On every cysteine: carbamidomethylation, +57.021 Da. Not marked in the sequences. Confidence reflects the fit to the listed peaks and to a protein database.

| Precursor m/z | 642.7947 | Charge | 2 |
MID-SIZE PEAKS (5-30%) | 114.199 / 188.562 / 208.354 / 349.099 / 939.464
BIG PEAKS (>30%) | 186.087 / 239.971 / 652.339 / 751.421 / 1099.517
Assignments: none
Sequence: unassigned
Observed mass: 1283.575 Da

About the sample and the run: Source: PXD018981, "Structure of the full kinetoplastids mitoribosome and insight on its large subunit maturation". Species in the dataset: Leishmania tarentolae and Trypanosoma cruzi cruzi. The experiment used Q Exactive as its mass spectrometer.